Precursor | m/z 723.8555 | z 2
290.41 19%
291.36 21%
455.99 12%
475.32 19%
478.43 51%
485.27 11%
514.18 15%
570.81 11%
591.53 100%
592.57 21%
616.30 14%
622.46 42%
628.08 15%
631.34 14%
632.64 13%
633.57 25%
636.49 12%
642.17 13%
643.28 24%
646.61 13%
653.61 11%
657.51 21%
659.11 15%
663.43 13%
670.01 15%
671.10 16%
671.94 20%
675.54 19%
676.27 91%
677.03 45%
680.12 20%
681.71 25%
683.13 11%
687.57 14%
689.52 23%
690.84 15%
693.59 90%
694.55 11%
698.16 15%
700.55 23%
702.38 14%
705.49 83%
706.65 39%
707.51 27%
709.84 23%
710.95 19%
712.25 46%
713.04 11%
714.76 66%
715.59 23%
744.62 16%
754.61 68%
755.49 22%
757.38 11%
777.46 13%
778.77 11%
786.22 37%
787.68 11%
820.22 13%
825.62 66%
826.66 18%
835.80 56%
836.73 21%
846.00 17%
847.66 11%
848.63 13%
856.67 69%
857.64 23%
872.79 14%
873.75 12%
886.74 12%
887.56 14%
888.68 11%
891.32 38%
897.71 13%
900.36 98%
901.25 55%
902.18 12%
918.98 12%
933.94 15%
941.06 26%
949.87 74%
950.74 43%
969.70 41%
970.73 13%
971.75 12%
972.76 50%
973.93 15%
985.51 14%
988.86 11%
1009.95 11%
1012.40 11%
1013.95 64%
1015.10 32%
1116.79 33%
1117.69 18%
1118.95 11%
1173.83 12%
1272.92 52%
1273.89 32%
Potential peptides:
- (-17.03)-QESFFAYLFGVR - very high
PTMs: cyclisation to pyroglutamate on the N-terminus; Theoretical neutral mass: 1445.6980 Da; Precursor mass error: -1.0 ppm; Order not fixed by the main ion series: Q1-F4
Matched peaks:
b4: 475.32
y4: 478.43
y5: 591.53
y5 isotope: 592.57
b5: 622.46
b6-H2O: 675.54
b6: 693.59
b6 isotope: 694.55
y6: 754.61
y6 isotope: 755.49
y7: 825.62
y7 isotope: 826.66
b7: 856.67
b7 isotope: 857.64
b8: 969.70
b8 isotope: 970.73
y8: 972.76
y8 isotope: 973.93
b9: 1116.79
b9 isotope: 1117.69
b10: 1173.83
b11: 1272.92
b11 isotope: 1273.89

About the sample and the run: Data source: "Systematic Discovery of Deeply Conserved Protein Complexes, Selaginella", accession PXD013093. The biological material was derived from Selaginella moellendorffii. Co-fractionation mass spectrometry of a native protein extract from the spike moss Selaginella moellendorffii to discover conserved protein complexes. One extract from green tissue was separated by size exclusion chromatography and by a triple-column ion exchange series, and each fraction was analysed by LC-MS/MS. Sample conditions: run type: fraction series; material: green tissue; extract: native protein extract, size exclusion chromatography; fraction: SEC fraction 23. Proteolysis: trypsin. Instrument of acquisition: Orbitrap Fusion Lumos. Fragment m/z values are accurate only to about 0.5.